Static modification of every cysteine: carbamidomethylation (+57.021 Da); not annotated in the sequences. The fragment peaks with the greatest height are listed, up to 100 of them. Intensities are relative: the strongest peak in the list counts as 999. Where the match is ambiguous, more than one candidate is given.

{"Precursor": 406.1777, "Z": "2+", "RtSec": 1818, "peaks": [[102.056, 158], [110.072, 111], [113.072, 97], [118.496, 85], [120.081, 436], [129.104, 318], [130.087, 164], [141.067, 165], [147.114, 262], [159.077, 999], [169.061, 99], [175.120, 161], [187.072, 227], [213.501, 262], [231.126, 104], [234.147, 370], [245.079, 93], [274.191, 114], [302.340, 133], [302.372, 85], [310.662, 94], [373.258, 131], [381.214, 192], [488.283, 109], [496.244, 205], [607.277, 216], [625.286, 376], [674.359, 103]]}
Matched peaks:
immonium E 102.06
immonium F 120.08
y1-H2O 129.10
y1-NH3 130.09
y1 147.11
a2 159.08
b2-H2O 169.06
b2 187.07
y2 234.15
internal ED 245.08
y3 381.21
y4 496.24
y5-H2O 607.28
y5 625.29
First choice: DAEDFSK
Confidence in the match: confident, 99%
Modifications: none | Chemical formula: C34H50N8O15 | Intensity explained: 70% | Bond coverage: 5 of 6 | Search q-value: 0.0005 | From protein: Dolichyl-phosphate-mannose--protein mannosyltransferase 2 (PMT2, P31382) | Protein positions: 44-50 | Species: Saccharomyces cerevisiae | Precursor neutral mass: 810.341 Da

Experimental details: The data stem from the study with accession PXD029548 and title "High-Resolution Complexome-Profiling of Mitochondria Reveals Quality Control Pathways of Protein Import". The biological material was derived from Saccharomyces cerevisiae. Complexome profiling of yeast mitochondria: digitonin-solubilised mitochondrial protein assemblies were separated by blue native gel electrophoresis, the gel lane was cryo-sliced into 0.3 mm slices and each slice was analysed by quantitative LC-MS to build abundance-mass profiles for the mitochondrial proteome. The profiles were used to find assemblies and quality-control factors at the protein import gate. Recorded for this sample: material: isolated mitochondria; extract: digitonin-solubilised protein complexes, blue native gel slice; fraction: gel slice 113. The proteins were cleaved with trypsin. The peptides were measured on Orbitrap Exploris 480.